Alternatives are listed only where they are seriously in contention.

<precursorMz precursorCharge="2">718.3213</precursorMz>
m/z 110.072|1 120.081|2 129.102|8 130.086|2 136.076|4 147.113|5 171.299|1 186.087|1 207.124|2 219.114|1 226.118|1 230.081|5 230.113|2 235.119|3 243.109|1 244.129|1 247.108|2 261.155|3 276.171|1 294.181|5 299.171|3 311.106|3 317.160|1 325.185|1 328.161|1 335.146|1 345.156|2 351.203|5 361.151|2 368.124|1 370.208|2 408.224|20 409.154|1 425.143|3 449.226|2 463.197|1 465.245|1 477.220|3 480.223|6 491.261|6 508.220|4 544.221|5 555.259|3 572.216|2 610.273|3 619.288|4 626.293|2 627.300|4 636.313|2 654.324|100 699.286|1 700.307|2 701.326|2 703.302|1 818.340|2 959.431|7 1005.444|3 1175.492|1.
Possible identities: {"AGNPHPEDIEDNK": "highly likely"}
Modified residues: none; Molecular formula: C59H90N18O24; Error: -6.6 ppm; Cleavages seen: 5 of 12; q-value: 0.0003; Order taken from the database: A1-N3, P4-H5, P6-D8, I9-D11
Assigned peaks:
129.102  y1-H2O
959.431  y8
480.223  y8^2
147.113  y1
261.155  y2
477.220  b5
449.226  a5
130.086  y1-NH3
818.340  b8
110.072  immonium H
1175.492  b11
243.109  b3
244.129  y2-NH3

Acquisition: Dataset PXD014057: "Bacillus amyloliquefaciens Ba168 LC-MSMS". Biological source: Bacillus amyloliquefaciens. Conditions of this sample: strain: Ba168 (CGMCC 6462); material: culture supernatant proteins; medium: inorganic nitrogen medium (glucose, ammonium sulfate); time: 72 h; extract: ammonium sulfate precipitate, tryptic digest. Digestion of the proteins employed trypsin. The experiment used Q Exactive as its mass spectrometer.